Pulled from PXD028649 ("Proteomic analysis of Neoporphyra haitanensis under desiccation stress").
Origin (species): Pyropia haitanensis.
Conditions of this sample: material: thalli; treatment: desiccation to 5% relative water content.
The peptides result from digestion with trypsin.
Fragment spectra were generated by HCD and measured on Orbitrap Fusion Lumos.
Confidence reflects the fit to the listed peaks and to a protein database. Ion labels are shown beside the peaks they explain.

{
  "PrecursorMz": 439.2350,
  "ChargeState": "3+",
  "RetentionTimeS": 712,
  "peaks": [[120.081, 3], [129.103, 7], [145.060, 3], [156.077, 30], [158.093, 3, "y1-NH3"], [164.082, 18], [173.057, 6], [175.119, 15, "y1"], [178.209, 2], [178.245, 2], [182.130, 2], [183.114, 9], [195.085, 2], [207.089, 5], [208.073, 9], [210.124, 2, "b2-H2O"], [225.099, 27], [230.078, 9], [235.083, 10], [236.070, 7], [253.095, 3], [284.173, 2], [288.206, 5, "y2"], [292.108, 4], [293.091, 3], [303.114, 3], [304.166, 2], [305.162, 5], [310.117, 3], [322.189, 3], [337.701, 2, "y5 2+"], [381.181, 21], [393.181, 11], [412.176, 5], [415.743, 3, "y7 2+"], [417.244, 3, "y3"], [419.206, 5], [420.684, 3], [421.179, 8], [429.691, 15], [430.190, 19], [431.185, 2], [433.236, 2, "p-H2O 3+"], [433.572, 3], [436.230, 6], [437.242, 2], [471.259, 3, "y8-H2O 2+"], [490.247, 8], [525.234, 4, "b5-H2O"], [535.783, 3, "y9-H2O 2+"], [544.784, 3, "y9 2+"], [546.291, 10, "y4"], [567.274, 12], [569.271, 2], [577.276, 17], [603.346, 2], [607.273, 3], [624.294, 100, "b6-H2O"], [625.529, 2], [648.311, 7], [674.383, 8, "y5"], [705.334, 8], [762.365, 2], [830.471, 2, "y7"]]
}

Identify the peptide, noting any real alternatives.
QVEEGVKEELR [secure]

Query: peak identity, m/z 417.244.
The peak at m/z 417.244 is the ion y3, which here means the last 3 residues (ELR), charge 1+.

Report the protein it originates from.
Uncharacterized protein (I4F81_003829, A0ACC3BU13, Pyropia yezoensis), residues 272 to 282.

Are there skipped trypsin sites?
Missed after K7; count 1.

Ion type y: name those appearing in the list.
y1, y2, y3, y4, y5, y7 and y9.